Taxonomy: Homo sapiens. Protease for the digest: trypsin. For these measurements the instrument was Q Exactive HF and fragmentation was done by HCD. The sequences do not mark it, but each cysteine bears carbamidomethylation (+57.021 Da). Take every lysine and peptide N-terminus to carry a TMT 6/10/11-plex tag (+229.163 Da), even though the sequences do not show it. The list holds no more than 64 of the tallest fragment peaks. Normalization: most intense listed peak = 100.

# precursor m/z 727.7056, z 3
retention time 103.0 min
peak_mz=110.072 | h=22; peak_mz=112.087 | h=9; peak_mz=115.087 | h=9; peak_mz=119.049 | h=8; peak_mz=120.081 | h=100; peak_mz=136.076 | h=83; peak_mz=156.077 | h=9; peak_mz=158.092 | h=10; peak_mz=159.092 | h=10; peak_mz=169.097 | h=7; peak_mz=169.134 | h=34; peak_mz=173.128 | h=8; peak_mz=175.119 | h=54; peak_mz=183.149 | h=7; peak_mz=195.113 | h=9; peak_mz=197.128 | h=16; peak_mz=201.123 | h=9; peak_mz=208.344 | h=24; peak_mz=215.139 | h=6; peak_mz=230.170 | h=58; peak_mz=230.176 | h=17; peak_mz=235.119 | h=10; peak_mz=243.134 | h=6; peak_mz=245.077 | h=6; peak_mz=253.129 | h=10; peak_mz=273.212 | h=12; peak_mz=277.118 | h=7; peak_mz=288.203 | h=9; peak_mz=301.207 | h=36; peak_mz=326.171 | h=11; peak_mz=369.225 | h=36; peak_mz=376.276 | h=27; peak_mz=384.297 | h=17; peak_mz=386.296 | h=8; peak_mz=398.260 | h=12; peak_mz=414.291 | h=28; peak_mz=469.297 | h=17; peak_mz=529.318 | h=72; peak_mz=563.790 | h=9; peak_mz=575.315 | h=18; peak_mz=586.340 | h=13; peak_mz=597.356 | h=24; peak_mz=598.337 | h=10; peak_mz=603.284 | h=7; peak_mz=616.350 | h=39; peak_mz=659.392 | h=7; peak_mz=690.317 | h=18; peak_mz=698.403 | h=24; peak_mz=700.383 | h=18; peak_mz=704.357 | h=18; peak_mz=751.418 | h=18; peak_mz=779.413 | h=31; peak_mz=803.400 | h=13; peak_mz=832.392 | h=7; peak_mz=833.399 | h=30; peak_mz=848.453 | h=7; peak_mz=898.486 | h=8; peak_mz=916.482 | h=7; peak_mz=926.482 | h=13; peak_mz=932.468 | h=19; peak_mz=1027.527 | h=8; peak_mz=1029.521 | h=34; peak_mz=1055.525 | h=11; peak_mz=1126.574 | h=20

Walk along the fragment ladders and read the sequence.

The precursor's neutral mass is 2180.095 Da, given m/z 727.7056 and charge 3+.

y-ion ladder, read starting at the C-terminus, from H2O plus a proton (19.018):
y1 175.119: +156.101 = R
y? 575.315: +400.196 = residues left unassigned
y? 704.357: +129.042 = E
y? 833.399: +129.042 = E
y? 932.468: +99.069 = V
y? 1029.521: +97.053 = P
y? 1126.574: +97.053 = P
End of the y ladder to MH+: 1054.53 = residues left unassigned

b ions, from the N-terminus, starting at a proton (1.007):
b1 301.207: +300.200 = A with the terminal +229.16
b2 414.291: +113.084 = L/I
b3 529.318: +115.027 = a gap consistent with D
b4 616.350: +87.032 = S
b5 779.413: +163.063 = Y
b6 926.482: +147.069 = F
b7 1055.525: +129.043 = E

From these steps alone: AL(115.027 Da)SYFEPPVEE(400.196 Da)R. I and L are not distinguished.

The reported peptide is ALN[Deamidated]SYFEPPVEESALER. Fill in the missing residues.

115.027 Da is N[Deamidated], whose residues add up to 115.027.
400.196 Da is SALE, whose residues add up to 400.196.
The peptide's calculated mass is 2180.084 Da.

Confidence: high
Fragment assignments:
- Imm-F, 120.081
- Imm-Y, 136.076
- b3, 529.318
- tag ion, 230.170
- y1, 175.119
- b4, 616.350
- b1, 301.207
- int. PV-CO, 169.134
- y9, 1029.521
- b5, 779.413
- y7, 833.399
- b2, 414.291
- y10, 1126.574
- y8, 932.468
- y6, 704.357
- a5, 751.418
- y5, 575.315
- int. PV, 197.128
- b6, 926.482
- a1, 273.212
- int. PVE, 326.171
- b7, 1055.525
- y1-NH3, 158.092
- b4-H2O, 598.337
- Imm-R-NH3, 112.087
- y10++, 563.790
- int. PP, 195.113
- a7, 1027.527
- a2, 386.296
- a6, 898.486
- int. FE, 277.118
- int. LE, 243.134
- int. LE-CO, 215.139